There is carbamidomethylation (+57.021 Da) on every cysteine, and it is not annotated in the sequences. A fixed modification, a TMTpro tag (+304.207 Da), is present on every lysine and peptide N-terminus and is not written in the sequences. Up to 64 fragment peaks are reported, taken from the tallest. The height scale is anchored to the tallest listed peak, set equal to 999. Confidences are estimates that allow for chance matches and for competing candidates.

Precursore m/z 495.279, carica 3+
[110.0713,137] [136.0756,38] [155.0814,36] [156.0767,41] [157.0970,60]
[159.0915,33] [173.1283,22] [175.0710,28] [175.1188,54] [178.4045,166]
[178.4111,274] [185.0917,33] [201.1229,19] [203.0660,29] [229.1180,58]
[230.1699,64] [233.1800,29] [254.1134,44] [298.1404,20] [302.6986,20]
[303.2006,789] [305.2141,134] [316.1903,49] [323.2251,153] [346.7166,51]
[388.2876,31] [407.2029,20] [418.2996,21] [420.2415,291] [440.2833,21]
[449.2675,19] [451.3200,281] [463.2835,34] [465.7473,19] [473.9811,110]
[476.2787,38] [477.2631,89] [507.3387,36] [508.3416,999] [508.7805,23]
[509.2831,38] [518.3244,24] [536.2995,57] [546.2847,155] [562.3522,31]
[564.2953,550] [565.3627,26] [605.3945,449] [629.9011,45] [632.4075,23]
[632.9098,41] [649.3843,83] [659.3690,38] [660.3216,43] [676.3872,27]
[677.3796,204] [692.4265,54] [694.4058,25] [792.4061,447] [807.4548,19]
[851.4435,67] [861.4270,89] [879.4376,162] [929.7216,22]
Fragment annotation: int PG = 155.0814, int SP-CO = 157.0970, int SL-CO = 173.1283, int DS-CO = 175.0710, int SP = 185.0917, int SL = 201.1229, int DS = 203.0660, int LD = 229.1180, y_3++ = 303.2006, whole tag = 305.2141, y_4++ = 346.7166, b_1+ = 420.2415, a_2+ = 449.2675, y_1+ = 451.3200, b_2+ = 477.2631, y_2+ = 508.3416, a_3+ = 536.2995, b_3-H2O+ = 546.2847, b_3+ = 564.2953, y_3+ = 605.3945, a_4+ = 649.3843, b_4-H2O+ = 659.3690, b_4+ = 677.3796, y_4+ = 692.4265, b_5+ = 792.4061, y_5+ = 807.4548, a_6+ = 851.4435, b_6-H2O+ = 861.4270, b_6+ = 879.4376
Best candidate: N[Deamidated]GSLDSPGK
Reliability: very strong, 99%
Calculated mass: 1482.8175 Da
Explained intensity: 74%
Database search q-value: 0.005
Protein match: Nuclear migration protein nudC (NUDC, Q9Y266)
Residues: 134-142
Taxon: Homo sapiens
Measured neutral mass: 1482.815 Da

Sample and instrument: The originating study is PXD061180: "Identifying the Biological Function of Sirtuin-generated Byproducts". The biological material was derived from Homo sapiens. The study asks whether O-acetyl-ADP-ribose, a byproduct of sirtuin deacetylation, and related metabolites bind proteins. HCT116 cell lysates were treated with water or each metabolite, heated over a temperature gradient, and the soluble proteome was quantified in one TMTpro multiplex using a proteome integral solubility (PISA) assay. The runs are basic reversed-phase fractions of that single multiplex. Sample details: strain: HCT116; material: cell lysate; extract: soluble fraction after 48-58 °C heat gradient; multiplexed treatments: water control, O-acetyl-ADP-ribose, ADP-ribose, nicotinamide, NAD, AMP (1 mM each). For digestion, trypsin was used. The instrument in this experiment was Orbitrap Fusion Lumos; ions were fragmented by HCD.